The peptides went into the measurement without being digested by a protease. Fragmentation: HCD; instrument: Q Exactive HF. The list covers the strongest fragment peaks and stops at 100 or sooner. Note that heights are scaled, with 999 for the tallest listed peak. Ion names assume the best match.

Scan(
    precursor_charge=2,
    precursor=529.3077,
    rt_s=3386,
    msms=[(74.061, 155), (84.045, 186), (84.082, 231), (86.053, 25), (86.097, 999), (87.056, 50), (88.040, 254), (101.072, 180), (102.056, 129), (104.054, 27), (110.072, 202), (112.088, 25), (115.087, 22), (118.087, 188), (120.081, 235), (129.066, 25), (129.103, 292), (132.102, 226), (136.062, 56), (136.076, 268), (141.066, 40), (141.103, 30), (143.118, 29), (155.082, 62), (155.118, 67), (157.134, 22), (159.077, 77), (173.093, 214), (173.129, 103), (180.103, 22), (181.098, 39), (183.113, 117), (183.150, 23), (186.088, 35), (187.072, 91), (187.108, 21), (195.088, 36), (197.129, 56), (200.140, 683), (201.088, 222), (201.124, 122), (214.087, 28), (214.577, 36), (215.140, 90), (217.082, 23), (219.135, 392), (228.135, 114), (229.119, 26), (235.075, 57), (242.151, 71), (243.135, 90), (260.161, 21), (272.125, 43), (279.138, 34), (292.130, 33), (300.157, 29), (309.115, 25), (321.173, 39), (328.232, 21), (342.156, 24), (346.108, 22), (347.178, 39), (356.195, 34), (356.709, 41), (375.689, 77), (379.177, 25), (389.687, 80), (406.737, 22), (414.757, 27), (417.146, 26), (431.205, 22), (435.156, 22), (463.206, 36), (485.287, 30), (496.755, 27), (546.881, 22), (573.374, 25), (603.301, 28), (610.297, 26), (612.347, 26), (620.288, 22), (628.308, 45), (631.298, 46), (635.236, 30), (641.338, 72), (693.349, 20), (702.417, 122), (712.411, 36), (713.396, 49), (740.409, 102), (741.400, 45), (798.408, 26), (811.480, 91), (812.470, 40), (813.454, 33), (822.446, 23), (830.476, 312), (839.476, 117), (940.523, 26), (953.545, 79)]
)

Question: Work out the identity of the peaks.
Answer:
118.087	y1 +V
219.135	y2 +T
573.374	y5 +RVV
702.417	y6 +E
830.476	y7 +Q
228.135	b2 +NL
356.195	b3 +Q
641.338	b5 +ER
321.173	b5²⁺
740.409	b6 +V
839.476	b7 +V
940.523	b8 +T
201.124	y2-H2O
812.470	y7-H2O
813.454	y7-NH3
406.737	y7-H2O²⁺
822.446	b7-NH3
87.056	a1
200.140	a2
712.411	a6
811.480	a7
74.061	imm. T
84.045	imm. E-H2O
86.097	imm. L/I
101.072	imm. Q
102.056	imm. E
112.088	imm. R-NH3

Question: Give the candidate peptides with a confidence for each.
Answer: NLQERVVTV (confidence 0.99)